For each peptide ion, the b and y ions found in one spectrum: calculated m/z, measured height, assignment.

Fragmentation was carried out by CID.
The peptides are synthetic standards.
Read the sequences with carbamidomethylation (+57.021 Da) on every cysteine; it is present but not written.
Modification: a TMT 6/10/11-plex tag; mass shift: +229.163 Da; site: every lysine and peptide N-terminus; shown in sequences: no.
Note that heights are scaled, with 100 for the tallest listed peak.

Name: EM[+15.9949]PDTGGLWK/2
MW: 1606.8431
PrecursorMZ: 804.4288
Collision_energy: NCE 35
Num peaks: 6
359.2128 33 b(1)
376.2757 17 y(1)
562.3550 17 y(2)
718.3279 50 b(4)
890.5297 100 y(6)
1102.6094 50 y(8)

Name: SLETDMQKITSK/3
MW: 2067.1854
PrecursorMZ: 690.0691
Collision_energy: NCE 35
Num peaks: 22
317.2022 4 b(1)
376.2757 6 y(1)
430.2863 4 b(2)
463.3078 7 y(2)
517.8524 7 y(5)^2
559.3289 12 b(3)
564.3555 19 y(3)
581.8817 5 y(6)^2
647.4019 100 y(7)^2
660.3766 5 b(4)
677.4395 11 y(4)
696.3839 11 b(8)^2
704.9153 3 y(8)^2
752.9259 9 b(9)^2
755.4392 10 y(9)^2
775.4035 48 b(5)
803.4498 8 b(10)^2
819.9604 9 y(10)^2
846.9658 3 b(11)^2
876.5025 11 y(11)^2
906.4440 3 b(6)
1034.6974 6 y(5)

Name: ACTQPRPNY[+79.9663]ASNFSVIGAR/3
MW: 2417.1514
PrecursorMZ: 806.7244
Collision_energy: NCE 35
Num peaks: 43
246.1561 2 y(2)
301.2073 8 b(1)
303.1775 7 y(3)
375.2189 2 y(7)^2
416.2616 15 y(4)
461.2380 10 b(2)
472.2527 71 b(6)^2
511.2749 2 y(10)^2
515.3300 9 y(5)
520.7791 4 b(7)^2
562.2856 19 b(3)
577.8005 15 b(8)^2
602.3621 23 y(6)
632.7897 8 y(11)^2
689.8112 10 y(12)^2
690.3442 82 b(4)
699.3154 19 b(9)^2
734.8339 27 b(10)^2
738.3376 37 y(13)^2
749.4304 27 y(7)
778.3499 16 b(11)^2
787.3970 32 b(5)
816.3881 13 y(14)^2
835.3714 27 b(12)^2
863.4734 11 y(8)
864.9145 100 y(15)^2
908.9056 26 b(13)^2
928.9438 7 y(16)^2
943.4981 58 b(6)
950.5054 11 y(9)
952.4216 17 b(14)^2
979.4677 23 y(17)^2
1001.9558 17 b(15)^2
1021.5425 17 y(10)
1040.5509 10 b(7)
1058.4978 18 b(16)^2
1059.4829 21 y(18)^2
1087.0085 26 b(17)^2
1122.5271 35 b(18)^2
1264.5721 5 y(11)
1378.6151 5 y(12)
1475.6678 37 y(13)
1555.6926 2 b(11)

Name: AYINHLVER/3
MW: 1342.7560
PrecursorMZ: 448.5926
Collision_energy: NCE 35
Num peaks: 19
175.1190 19 y(1)
301.2073 2 b(1)
304.1616 9 y(2)
327.1901 37 y(5)^2
384.2116 8 y(6)^2
403.2299 100 y(3)
414.7319 94 b(5)^2
440.7536 2 y(7)^2
464.2707 17 b(2)
471.2740 40 b(6)^2
516.3140 80 y(4)
520.8082 9 b(7)^2
522.2853 1 y(8)^2
577.3547 27 b(3)
585.3295 24 b(8)^2
653.3729 15 y(5)
691.3976 67 b(4)
767.4158 3 y(6)
828.4565 4 b(5)

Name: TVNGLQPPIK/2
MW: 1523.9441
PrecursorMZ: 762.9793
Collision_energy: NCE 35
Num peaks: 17
331.2179 5 b(1)
376.2757 11 y(1)
430.2863 5 b(2)
489.3598 2 y(2)
544.3292 6 b(3)
586.4125 10 y(3)
601.3507 7 b(4)
683.4653 100 y(4)
714.4348 20 b(5)
811.5239 4 y(5)
842.4933 72 b(6)
924.6080 2 y(6)
939.5461 2 b(7)
981.6295 4 y(7)
1095.6724 6 y(8)
1149.6830 5 b(9)
1194.7407 3 y(9)

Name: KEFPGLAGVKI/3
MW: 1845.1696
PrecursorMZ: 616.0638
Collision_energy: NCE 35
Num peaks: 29
245.1835 1 y(2)^2
294.7177 6 y(3)^2
358.7470 100 y(5)^2
415.2891 1 y(6)^2
432.2732 89 b(3)^2
443.7998 2 y(7)^2
480.7996 20 b(4)^2
489.3598 60 y(2)
492.3262 16 y(8)^2
509.3103 56 b(5)^2
565.8524 93 b(6)^2
587.4281 31 b(1)
588.4282 47 y(3)
601.3709 89 b(7)^2
630.3817 72 y(10)^2
645.4497 87 y(4)
679.4158 41 b(9)^2
716.4707 86 b(2)
829.5709 18 y(6)
858.0448 2 b(10)^2
863.5391 28 b(3)
886.5923 19 y(7)
983.6451 60 y(8)
1017.6133 5 b(5)
1130.6974 16 b(6)
1201.7345 4 b(7)
1258.7560 1 b(8)
1259.7561 4 y(10)
1357.8243 4 b(9)

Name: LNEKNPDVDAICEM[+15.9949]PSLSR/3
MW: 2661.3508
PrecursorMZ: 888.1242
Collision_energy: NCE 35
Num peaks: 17
529.3240 21 b(5)^2
559.3198 11 y(5)
586.3398 5 b(3)
635.3638 58 b(7)^2
684.8980 11 b(8)^2
742.4115 100 b(9)^2
777.9301 21 b(10)^2
834.4720 21 b(11)^2
835.3978 21 y(7)
914.4874 5 b(12)^2
979.0087 26 b(13)^2
995.4285 11 y(8)
1039.0164 5 y(16)^2
1052.5264 16 b(14)^2
1160.5592 11 y(18)^2
1179.5497 21 y(10)
1393.6450 16 y(12)

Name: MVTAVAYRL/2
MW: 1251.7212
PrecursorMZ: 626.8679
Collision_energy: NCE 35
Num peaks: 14
288.2030 3 y(2)
361.2107 52 b(1)
451.2664 6 y(3)
460.2791 34 b(2)
522.3035 13 y(4)
561.3268 100 b(3)
621.3719 9 y(5)
632.3639 37 b(4)
692.4090 18 y(6)
731.4323 74 b(5)
793.4567 63 y(7)
802.4694 91 b(6)
892.5251 72 y(8)
965.5328 23 b(7)

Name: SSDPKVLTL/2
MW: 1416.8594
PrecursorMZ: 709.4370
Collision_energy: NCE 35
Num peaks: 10
317.2022 2 b(1)
404.2343 3 b(2)
487.2896 9 b(5)^2
519.2612 100 b(3)
536.8238 22 b(6)^2
593.3658 36 b(7)^2
643.8896 24 b(8)^2
899.6127 89 y(6)
1014.6396 2 y(7)
1101.6716 2 y(8)

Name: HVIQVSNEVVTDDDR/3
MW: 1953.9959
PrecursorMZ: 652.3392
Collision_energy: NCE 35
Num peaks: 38
290.1459 9 y(2)
354.2237 31 b(4)^2
360.6616 2 y(6)^2
367.2291 5 b(1)
403.7579 20 b(5)^2
405.1729 5 y(3)
410.1958 2 y(7)^2
447.2740 24 b(6)^2
466.2975 11 b(2)
474.7171 1 y(8)^2
504.2954 17 b(7)^2
520.1998 12 y(4)
531.7385 4 y(9)^2
568.8167 73 b(8)^2
575.2546 4 y(10)^2
579.3816 54 b(3)
618.3509 100 b(9)^2
621.2474 85 y(5)
624.7888 27 y(11)^2
667.8851 22 b(10)^2
688.8181 10 y(12)^2
707.4402 24 b(4)
718.4089 10 b(11)^2
720.3159 88 y(6)
745.3601 4 y(13)^2
775.9224 3 b(12)^2
794.8943 1 y(14)^2
806.5086 15 b(5)
819.3843 45 y(7)
833.4359 14 b(13)^2
890.9494 37 b(14)^2
893.5406 15 b(6)
948.4269 12 y(8)
1007.5836 2 b(7)
1062.4698 21 y(9)
1136.6261 2 b(8)
1149.5018 10 y(10)
1248.5702 3 y(11)

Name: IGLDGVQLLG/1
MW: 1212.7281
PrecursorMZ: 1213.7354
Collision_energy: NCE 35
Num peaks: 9
343.2543 2 b(1)
400.2757 5 b(2)
513.3598 9 b(3)
628.3867 91 b(4)
685.4082 23 b(5)
784.4766 41 b(6)
912.5352 80 b(7)
1025.6193 98 b(8)
1138.7034 100 b(9)

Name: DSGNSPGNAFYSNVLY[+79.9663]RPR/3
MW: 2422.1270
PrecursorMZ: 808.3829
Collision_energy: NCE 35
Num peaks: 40
272.1717 5 y(2)
336.1549 3 y(4)^2
345.1971 10 b(1)
392.6969 5 y(5)^2
428.2728 8 y(3)
432.2292 3 b(2)
442.2311 9 y(6)^2
489.2506 6 b(3)
499.2526 6 y(7)^2
542.7686 12 y(8)^2
603.2936 20 b(4)
624.3003 19 y(9)^2
671.3025 64 y(4)
690.3256 62 b(5)
697.8345 17 y(10)^2
733.3530 11 y(11)^2
784.3865 100 y(5)
787.3784 12 b(6)
790.3745 11 y(12)^2
818.8852 3 y(13)^2
844.3998 11 b(7)
867.4116 22 y(14)^2
883.4550 20 y(6)
910.9276 3 y(15)^2
958.4427 18 b(8)
967.9491 1 y(16)^2
996.4598 3 y(17)^2
997.4979 22 y(7)
1029.4799 44 b(9)
1039.9758 15 y(18)^2
1076.4885 13 b(17)^2
1084.5299 40 y(8)
1125.0149 5 b(18)^2
1176.5483 35 b(10)
1247.5933 19 y(9)
1339.6116 10 b(11)
1394.6616 5 y(10)
1426.6437 3 b(12)
1540.6865 3 b(13)
1639.7550 2 b(14)

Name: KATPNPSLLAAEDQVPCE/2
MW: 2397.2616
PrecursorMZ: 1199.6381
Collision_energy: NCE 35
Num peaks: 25
405.1439 12 y(3)
504.2122 2 y(4)
587.4281 4 b(1)
658.4652 3 b(2)
690.9344 18 b(9)^2
726.4529 22 b(10)^2
759.5129 9 b(3)
761.9715 14 b(11)^2
826.4928 15 b(12)^2
884.0063 37 b(13)^2
948.0356 80 b(14)^2
970.6086 14 b(5)
997.5698 100 b(15)^2
1126.1115 4 b(17)^2
1154.6934 3 b(7)
1267.7775 9 b(8)
1380.8615 10 b(9)
1428.6675 1 y(13)
1451.8987 8 b(10)
1522.9358 5 b(11)
1639.7632 1 y(15)
1651.9783 3 b(12)
1767.0052 4 b(13)
1895.0638 2 b(14)
1994.1322 14 b(15)